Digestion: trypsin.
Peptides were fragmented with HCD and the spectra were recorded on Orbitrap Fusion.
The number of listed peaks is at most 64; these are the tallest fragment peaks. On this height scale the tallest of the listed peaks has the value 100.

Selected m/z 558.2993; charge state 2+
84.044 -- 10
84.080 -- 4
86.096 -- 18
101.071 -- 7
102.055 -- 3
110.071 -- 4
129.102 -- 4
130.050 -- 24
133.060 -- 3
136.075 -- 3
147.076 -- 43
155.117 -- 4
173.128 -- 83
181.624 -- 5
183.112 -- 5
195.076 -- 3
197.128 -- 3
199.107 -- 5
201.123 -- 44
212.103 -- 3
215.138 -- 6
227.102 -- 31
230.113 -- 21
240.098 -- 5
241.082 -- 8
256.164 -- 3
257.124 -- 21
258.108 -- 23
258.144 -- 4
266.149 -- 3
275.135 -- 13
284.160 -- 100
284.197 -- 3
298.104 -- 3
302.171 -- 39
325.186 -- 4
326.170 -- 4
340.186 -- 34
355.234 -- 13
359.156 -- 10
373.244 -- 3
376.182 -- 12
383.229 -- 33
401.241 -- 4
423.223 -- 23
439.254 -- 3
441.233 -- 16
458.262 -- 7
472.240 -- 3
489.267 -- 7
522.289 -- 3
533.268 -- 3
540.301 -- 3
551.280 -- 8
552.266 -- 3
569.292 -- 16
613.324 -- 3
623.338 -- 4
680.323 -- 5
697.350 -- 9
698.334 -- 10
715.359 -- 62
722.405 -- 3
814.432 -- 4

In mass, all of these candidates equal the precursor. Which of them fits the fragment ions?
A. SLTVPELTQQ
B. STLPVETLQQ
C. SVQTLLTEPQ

Which one? A, SLTVPELTQQ. b and y ions that find a matching peak: 9 for A, 5 for B and 1 for C.

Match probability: 99%
Annotated peaks:
  284.160 b(3)-H2O+
  173.128 a(2)+
  715.359 y(6)+
  201.123 b(2)+
  147.076 y(1)+
  302.171 b(3)+
  340.186 internal PEL
  383.229 b(4)-H2O+
  227.102 internal PE
  130.050 y(1)-NH3+
  258.108 y(2)-NH3+
  230.113 internal TQ
  257.124 y(2)-H2O+
  86.096 Imm-L/I
  441.233 internal PELT
  569.292 internal PELTQ
  275.135 y(2)+
  376.182 y(3)+
  84.044 Imm-E-H2O
  359.156 y(3)-NH3+
  698.334 y(6)-NH3+
  697.350 y(6)-H2O+
  489.267 y(4)+
  101.071 Imm-Q
  215.138 internal LT
  183.112 b(2)-H2O+
  199.107 internal PE-CO
  401.241 b(4)+
  814.432 y(7)+
  326.170 internal VPE
  197.128 internal VP
  212.103 internal TQ-H2O
  472.240 y(4)-NH3+
  373.244 a(4)+
  722.405 b(7)-H2O+
  439.254 internal VPEL
  102.055 Imm-E